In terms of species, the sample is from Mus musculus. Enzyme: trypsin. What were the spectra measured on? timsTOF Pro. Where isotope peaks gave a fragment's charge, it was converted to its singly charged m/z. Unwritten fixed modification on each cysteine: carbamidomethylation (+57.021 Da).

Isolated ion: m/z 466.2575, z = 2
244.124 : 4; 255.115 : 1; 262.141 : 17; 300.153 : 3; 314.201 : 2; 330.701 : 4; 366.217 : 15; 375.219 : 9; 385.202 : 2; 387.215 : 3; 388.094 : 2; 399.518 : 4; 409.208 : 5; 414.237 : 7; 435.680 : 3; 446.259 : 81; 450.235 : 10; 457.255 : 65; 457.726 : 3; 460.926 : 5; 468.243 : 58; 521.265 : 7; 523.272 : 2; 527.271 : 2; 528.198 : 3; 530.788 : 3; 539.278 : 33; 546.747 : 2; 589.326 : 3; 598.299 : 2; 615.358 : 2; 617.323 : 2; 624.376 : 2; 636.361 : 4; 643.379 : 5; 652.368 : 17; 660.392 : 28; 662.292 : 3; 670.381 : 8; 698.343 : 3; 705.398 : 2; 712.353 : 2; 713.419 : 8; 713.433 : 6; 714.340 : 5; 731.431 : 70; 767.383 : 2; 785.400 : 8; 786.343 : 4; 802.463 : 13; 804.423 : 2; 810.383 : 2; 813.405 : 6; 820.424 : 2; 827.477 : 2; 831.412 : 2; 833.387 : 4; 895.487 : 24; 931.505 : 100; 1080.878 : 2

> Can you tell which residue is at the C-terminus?
K, lysine.

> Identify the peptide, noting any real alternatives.
EAAK(hib)ALDK
How sure: very likely, 90%

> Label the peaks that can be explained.
mz,ion
262.141,y2
375.219,y3
446.259,y4
660.392,y5
330.701,y5++
731.431,y6
366.217,y6++
802.463,y7
670.381,b6
785.400,b7
713.419,y6-H2O
468.243,b4-H2O
539.278,b5-H2O
652.368,b6-H2O
767.383,b7-H2O
244.124,a3
457.255,parent-H2O++
931.505,parent
300.153,int ALD

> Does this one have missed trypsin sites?
No.

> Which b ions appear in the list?
b6 and b7.

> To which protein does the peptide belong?
Small ribosomal subunit protein eS12 (Rps12, P63323), residues 37 to 44.

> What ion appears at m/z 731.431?
mz=731.431; ion=y6; description=the last 6 residues (AKALDK), charge 1+